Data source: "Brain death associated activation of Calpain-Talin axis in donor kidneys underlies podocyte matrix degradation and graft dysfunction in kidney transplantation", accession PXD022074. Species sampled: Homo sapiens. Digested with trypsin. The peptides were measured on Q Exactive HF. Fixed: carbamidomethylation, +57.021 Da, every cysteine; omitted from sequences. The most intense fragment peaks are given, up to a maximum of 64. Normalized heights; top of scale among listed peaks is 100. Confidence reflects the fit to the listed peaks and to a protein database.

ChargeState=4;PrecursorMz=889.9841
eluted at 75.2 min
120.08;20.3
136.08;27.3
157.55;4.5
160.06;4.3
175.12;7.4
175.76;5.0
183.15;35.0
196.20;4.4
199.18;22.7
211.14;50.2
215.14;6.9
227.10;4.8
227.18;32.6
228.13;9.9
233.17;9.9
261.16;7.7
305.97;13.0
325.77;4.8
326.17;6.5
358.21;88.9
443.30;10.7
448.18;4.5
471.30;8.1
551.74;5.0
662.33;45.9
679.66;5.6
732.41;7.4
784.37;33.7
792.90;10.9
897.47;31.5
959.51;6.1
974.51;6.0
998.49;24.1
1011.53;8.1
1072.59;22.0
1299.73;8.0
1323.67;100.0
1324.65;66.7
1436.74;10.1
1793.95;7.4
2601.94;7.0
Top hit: LLVQDKFEVLNYTSIPIFLPEVTIGAHQTDR
Reliability: highly likely
Molecular formula: C164H258N40O48
Calculated mass: 3555.8977 Da
Share of listed intensity explained: 77%
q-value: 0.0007
Neutral mass: 3555.907 Da
Explained peaks:
y(12) 1323.67
internal-PIF 358.21
internal-IP 211.14
y(12)^2+ 662.33
internal-IP-CO 183.15
y(7) 784.37
b(2) 227.18
y(8) 897.47
imm. Y 136.08
y(9) 998.49
a(2) 199.18
b(9) 1072.59
imm. F 120.08
y(13) 1436.74
internal-IF-CO 233.17
internal-VQ 228.13
b(11) 1299.73
internal-IF 261.16
y(1) 175.12
y(16) 1793.95
internal-TI 215.14
internal-PEV 326.17
internal-PE 227.10